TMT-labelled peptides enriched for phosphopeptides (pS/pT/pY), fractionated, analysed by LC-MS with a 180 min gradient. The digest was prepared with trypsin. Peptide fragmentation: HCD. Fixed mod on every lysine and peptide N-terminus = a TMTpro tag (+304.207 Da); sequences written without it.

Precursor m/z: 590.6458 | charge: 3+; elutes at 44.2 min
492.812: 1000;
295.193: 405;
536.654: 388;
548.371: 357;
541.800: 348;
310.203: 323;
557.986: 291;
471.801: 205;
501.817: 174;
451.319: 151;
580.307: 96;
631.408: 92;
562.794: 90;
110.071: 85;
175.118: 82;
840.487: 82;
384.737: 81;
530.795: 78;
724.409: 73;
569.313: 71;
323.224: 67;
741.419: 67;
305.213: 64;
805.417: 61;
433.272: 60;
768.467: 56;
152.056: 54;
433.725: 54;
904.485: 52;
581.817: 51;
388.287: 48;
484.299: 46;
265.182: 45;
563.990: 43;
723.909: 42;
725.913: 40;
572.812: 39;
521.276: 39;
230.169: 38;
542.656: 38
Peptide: QM[+15.9949]PQVHT[+79.9663]PK
Estimated probability: 0.99
Formula: C62[13C]14H127N16[15N]4O23PS | Calculated monoisotopic mass: 1768.9192 Da | Precursor error: -2.1 ppm | Measured neutral mass: 1768.916 Da | Peptide ends: one end was not made by the enzyme | Order not fixed by the main ion series: P3-Q4
Assigned peaks: 451.32 (y1) | 548.37 (y2) | 433.73 (y4²⁺) | 433.27 (b1) | 580.31 (b2) | 805.42 (b4) | 904.49 (b5) | 521.28 (b6²⁺) | 631.41 (y3-H3PO4) | 768.47 (y4-H3PO4) | 384.74 (y4-H3PO4²⁺) | 741.42 (b4-CH4SO) | 840.49 (b5-CH4SO) | 562.79 (b7-H3PO4²⁺) | 557.99 (prec-H3PO4³⁺) | 569.31 (prec-CH4SO³⁺) | 110.07 (Imm-H) | 305.21 (intact tag)